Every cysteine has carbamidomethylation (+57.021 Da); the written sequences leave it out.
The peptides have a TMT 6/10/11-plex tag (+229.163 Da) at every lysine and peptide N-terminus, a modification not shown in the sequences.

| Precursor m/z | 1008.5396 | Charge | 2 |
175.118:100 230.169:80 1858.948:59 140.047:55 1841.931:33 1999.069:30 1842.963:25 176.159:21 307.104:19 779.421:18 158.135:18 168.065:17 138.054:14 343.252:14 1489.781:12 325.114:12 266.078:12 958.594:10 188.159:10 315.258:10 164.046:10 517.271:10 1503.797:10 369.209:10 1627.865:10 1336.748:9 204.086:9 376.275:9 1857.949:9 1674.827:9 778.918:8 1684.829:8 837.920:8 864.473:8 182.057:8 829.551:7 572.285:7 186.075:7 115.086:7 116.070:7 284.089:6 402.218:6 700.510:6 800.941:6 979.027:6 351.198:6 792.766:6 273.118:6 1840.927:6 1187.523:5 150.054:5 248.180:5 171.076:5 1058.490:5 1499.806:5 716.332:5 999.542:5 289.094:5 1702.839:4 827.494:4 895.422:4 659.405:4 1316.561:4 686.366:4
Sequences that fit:
- LKEEYSQYGAVDR: 99%
Chemical formula: C84[13C]8H144N20[15N]2O28 | Intensity explained: 35% | Bonds covered: 10 of 12 | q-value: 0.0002 | Source protein: RRM domain-containing protein (NEMVEDRAFT_v1g209974, A7SC28) | Protein's organism: Nematostella vectensis
What each peak is: y1 175.118, y5 517.271, y8 895.422, y9 1058.490, y10 1187.523, y11 1316.561, b1 343.252, b2 700.510, b3 829.551, b4 958.594, b7 1336.748, b8 1499.806, b9^2 778.918, b10 1627.865, y2-NH3 273.118, a1 315.258, prec-H2O^2 999.542, intact tag 230.169

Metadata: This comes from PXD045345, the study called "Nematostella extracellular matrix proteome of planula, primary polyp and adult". Species: Nematostella vectensis. Experimental condition: material: decellularized mesoglea (extracellular matrix). Digested with trypsin. The mass spectrometer was Q Exactive.